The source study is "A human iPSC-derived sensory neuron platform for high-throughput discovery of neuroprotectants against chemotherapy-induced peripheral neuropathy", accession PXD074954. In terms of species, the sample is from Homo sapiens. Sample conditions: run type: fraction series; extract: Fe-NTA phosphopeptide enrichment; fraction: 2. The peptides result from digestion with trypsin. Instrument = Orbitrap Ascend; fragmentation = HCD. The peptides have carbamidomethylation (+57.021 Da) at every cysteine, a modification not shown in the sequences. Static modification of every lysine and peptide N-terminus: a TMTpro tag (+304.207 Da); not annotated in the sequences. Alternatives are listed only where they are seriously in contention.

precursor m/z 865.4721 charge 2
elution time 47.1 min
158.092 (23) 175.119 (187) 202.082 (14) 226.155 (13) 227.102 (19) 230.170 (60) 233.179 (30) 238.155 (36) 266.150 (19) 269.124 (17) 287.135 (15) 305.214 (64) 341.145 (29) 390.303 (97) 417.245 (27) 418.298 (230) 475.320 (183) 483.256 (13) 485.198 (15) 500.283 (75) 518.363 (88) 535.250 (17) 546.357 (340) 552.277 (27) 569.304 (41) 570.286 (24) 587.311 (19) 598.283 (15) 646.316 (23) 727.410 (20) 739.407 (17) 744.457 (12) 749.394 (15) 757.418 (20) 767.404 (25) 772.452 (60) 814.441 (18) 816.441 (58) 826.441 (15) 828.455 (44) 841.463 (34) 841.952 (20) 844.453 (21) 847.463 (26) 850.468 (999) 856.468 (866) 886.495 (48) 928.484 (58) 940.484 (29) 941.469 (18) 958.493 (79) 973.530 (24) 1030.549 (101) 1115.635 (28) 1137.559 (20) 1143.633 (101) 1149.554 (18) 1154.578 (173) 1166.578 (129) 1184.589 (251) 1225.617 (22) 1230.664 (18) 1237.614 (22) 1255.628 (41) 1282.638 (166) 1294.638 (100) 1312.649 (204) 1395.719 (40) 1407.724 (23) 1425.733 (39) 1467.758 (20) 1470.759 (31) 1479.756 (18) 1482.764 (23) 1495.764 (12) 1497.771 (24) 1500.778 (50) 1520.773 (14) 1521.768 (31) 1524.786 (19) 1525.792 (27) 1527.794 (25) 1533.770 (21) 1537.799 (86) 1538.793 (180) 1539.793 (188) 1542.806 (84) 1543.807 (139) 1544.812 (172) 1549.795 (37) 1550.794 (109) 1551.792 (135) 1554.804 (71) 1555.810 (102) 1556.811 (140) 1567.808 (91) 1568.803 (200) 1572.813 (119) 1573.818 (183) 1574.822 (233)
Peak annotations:
175.12: y1 +R
417.25: y3 +LE
500.28: y4 +T[Dehydrated]
587.31: y5 +S
757.42: y7 +GI
844.45: y8 +S
958.49: y9 +N
1184.59: y11 +PE
1255.63: y12 +A
1312.65: y13 +G
418.30: b1 +L
475.32: b2 +G
546.36: b3 +A
772.45: b5 +PE
886.50: b6 +N
973.53: b7 +S
1030.55: b8 +G
1143.63: b9 +I
1230.66: b10 +S
158.09: y1-NH3
287.14: y2-NH3
483.26: y4-NH3
569.30: y5-H2O
570.29: y5-NH3
739.41: y7-H2O
826.44: y8-H2O
940.48: y9-H2O
941.47: y9-NH3
1166.58: y11-H2O
1237.61: y12-H2O
1294.64: y13-H2O
1538.79: b13-NH3
390.30: a1
518.36: a3
744.46: a5
1115.64: a9
856.47: p-H2O 2+
202.08: int(NS)
227.10: int(PE)
341.15: int(PEN)
485.20: int(PENSG)
598.28: int(PENSGI)
305.21: tag ion
1539.79: b13-NH3 M+1
Putative IDs:
- LGAPENSGIST[Dehydrated]LER (0.90)
Mods: dehydration on T11
Mass error: -2.0 ppm
Matched intensity: 49%
Cleavages seen: 11 of 13
Species: Homo sapiens
Neutral mass: 1728.930 Da